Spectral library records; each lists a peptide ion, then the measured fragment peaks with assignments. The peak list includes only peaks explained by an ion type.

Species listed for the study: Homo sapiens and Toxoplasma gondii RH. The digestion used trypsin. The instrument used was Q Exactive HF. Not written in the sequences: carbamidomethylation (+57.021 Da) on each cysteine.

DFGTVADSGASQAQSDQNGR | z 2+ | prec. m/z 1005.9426
175.119 (0.02) (y1)
232.141 (0.02) (y2)
235.108 (0.04) (a2)
263.103 (0.04) (b2)
320.125 (0.03) (b3)
346.183 (0.01) (y3)
403.162 (0.14) (b4-H2O)
421.173 (0.05) (b4)
457.212 (0.03) (y4-NH3)
474.243 (0.12) (y4)
502.233 (0.07) (b5-H2O)
520.237 (0.01) (b5)
571.263 (0.02) (y5-H2O)
573.263 (0.03) (b6-H2O)
589.270 (0.04) (y5)
591.280 (0.01) (b6)
676.302 (0.17) (y6)
706.302 (0.01) (b7)
786.349 (0.05) (y7-H2O)
804.364 (0.21) (y7)
857.385 (0.03) (y8-H2O)
875.394 (0.27) (y8)
986.437 (0.10) (y9-NH3)
1073.472 (0.04) (y10-NH3)
1090.489 (0.56) (y10)
1161.517 (0.15) (y11)
1218.545 (0.49) (y12)
1287.572 (0.12) (y13-H2O)
1305.578 (0.61) (y13)
1403.585 (0.13) (y14-NH3)
1420.608 (0.70) (y14)
1474.615 (0.08) (y15-NH3)
1491.637 (1.00) (y15)
1590.704 (0.20) (y16)
Reliability: near certain, 99%

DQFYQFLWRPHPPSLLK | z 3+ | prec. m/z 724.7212
120.081 (0.12) (imm. F)
244.093 (0.28) (b2)
391.164 (0.10) (b3)
395.230 (0.09) (int PPSL)
508.316 (0.09) (int PPSLL)
636.411 (0.08) (y6-H2O)
654.420 (0.84) (y6)
672.393 (0.16) (y11^2)
745.934 (0.44) (y12^2)
801.453 (0.27) (y13-NH3^2)
809.974 (0.38) (y13^2)
888.539 (0.10) (y8)
891.495 (1.00) (y14^2)
965.025 (0.90) (y15^2)
1213.662 (0.35) (y10-NH3)
1230.696 (0.27) (y10)
Reliability: near certain, 99%